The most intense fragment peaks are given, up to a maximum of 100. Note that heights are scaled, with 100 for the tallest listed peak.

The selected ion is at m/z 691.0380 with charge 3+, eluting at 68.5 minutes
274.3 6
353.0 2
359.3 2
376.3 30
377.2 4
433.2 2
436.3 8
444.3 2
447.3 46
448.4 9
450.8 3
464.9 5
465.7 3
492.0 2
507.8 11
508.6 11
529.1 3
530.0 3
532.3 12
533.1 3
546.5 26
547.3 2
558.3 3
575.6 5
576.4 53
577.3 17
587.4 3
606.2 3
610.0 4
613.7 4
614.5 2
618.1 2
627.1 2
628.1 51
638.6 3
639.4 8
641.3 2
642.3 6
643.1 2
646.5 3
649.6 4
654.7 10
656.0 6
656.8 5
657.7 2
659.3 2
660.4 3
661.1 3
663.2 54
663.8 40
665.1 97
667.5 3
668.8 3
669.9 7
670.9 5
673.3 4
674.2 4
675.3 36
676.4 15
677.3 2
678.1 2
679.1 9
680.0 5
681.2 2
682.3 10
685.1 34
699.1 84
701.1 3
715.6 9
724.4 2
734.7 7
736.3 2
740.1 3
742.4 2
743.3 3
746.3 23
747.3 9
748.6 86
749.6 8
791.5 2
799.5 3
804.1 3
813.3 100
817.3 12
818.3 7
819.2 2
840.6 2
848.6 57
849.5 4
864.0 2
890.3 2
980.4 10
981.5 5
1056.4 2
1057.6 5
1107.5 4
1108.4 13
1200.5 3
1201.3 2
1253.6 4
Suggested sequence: [+229.1629]-GAFHTQGYYAAVEAK[+229.1629]
Estimated confidence: 99%
Chemical formula: C90[13C]8H145N21[15N]2O26
Precursor mass error: -0.9 ppm
Matched intensity: 74%
Cleavages seen: 10 of 14
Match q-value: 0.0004
Annotation: 376.3 = y1, 377.2 = y1 isotope, 447.3 = y2, 448.4 = y2 isotope, 546.5 = b8++, 558.3 = y3-H2O, 576.4 = y3, 577.3 = y3 isotope, 628.1 = b9++, 642.3 = b4, 643.1 = b4 isotope, 654.7 = b10-H2O++ or b10-NH3++, 663.2 = b10++, 665.1 = y10++, 675.3 = y4, 676.4 = y4 isotope, 685.1 = parent-H2O+++, 699.1 = b11++, 715.6 = y11++, 743.3 = b5, 746.3 = y5, 747.3 = y5 isotope, 748.6 = b12++, 799.5 = y6-H2O, 813.3 = b13++, 817.3 = y6, 818.3 = y6 isotope, 848.6 = b14++, 980.4 = y7, 981.5 = y7 isotope, 1200.5 = y9, 1201.3 = y9 isotope

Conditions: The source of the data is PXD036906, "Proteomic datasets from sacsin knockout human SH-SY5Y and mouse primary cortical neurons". The sample derives from Mus musculus. The peptides result from digestion with trypsin. Fragmented by CID. Low-resolution MS/MS; allow 0.5 m/z on fragment masses.